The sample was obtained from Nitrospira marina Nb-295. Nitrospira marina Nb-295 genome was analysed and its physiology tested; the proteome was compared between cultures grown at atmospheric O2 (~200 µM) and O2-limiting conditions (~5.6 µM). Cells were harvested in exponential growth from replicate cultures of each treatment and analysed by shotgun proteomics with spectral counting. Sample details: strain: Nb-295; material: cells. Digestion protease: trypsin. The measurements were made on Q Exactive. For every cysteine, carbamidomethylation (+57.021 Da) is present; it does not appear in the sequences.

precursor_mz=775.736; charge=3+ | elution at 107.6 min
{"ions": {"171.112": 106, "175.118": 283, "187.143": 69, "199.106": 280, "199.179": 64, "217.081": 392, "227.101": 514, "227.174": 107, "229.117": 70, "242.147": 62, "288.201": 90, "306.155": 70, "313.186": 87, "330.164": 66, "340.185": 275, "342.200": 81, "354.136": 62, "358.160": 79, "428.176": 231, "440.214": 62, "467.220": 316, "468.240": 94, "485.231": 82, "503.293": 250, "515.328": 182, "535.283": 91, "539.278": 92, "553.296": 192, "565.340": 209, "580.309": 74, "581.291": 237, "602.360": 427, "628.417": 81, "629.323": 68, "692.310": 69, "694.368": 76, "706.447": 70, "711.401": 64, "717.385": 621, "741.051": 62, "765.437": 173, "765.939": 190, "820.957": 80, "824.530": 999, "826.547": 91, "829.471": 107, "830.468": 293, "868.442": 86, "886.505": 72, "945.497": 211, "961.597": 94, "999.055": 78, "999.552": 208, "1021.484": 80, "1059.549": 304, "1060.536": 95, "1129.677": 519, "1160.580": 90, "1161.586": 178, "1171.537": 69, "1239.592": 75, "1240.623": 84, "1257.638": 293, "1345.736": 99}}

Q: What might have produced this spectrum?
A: EGANLIILDEPTNDLDVNTLR
Probability correct: 0.99

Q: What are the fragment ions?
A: 717.385 (y6), 602.360 (y5), 467.220 (b5-18), 1257.638 (y11), 830.468 (y7), 175.118 (y1), 503.293 (y4), 581.291 (b6-17), 428.176 (PTND internal), 945.497 (y8), 1160.580 (y10), 288.201 (y2), 1240.623 (y11-17), 485.231 (b5), 342.200 (ILD internal), 358.160 (LDE internal), 694.368 (b7-17), 580.309 (b6-18), 629.323 (y11^2), 711.401 (b7), 354.136 (b4-18)

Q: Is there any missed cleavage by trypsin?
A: Zero missed sites.